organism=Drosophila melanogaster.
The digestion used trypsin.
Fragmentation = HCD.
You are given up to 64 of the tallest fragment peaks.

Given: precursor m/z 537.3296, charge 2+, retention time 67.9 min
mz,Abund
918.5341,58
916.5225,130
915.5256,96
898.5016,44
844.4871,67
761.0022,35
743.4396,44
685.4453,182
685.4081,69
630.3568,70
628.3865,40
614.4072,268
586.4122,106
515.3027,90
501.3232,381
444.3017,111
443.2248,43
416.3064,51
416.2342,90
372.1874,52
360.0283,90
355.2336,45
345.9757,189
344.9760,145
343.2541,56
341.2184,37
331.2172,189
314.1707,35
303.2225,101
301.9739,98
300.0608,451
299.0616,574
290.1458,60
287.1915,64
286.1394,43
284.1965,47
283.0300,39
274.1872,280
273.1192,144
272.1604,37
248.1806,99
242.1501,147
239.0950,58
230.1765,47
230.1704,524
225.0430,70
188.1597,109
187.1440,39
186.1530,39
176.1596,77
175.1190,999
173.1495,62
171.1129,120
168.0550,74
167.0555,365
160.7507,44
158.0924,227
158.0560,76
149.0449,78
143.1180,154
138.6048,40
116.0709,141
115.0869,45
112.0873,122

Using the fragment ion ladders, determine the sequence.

A precursor at m/z 537.3296 with charge 2+ means a neutral mass of 1072.645 Da.

y series, C-terminal residue first, counted from water plus a proton (19.018):
y1 175.1190: +156.1012 = R
y2 290.1458: +115.0268 = D
y(n) 630.3568: +340.2110 = a stretch of undetermined residues
y(n) 743.4396: +113.0828 = L/I
How far from the last y ion to MH+? 330.21 = T with the terminal +229.16

Series: b; read from: N-terminus; start: a proton (1.007):
b1 331.2172: +330.2099 = T with the terminal +229.16
b2 444.3017: +113.0845 = L/I
b3 501.3232: +57.0215 = G
b4 614.4072: +113.0840 = L/I
b5 685.4453: +71.0381 = A
MH+ - H2O - last b ion: 370.20 = a stretch of undetermined residues

Between the cleavages of b 685.4453 and y 290.1458, by the precursor mass: 99.07 = V

The match is (+229.16)-TIGIAVDR (calculated mass 1072.644 Da). The masses do not tell L from I, so that choice is not read from the ladders.

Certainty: high
Identified fragments:
m/z 175.1190: y1
m/z 290.1458: y2
m/z 630.3568: y6
m/z 743.4396: y7
m/z 331.2172: b1
m/z 444.3017: b2
m/z 501.3232: b3
m/z 614.4072: b4
m/z 685.4453: b5
m/z 158.0924: y1-NH3
m/z 273.1192: y2-NH3
m/z 372.1874: y3-NH3
m/z 443.2248: y4-NH3
m/z 303.2225: a1
m/z 416.3064: a2
m/z 586.4122: a4
m/z 242.1501: int(GIA)
m/z 284.1965: int(IGI)
m/z 286.1394: int(AVD)
m/z 341.2184: int(GIAV)
m/z 355.2336: int(IGIA)
m/z 112.0873: Imm-R-NH3
m/z 230.1704: intact tag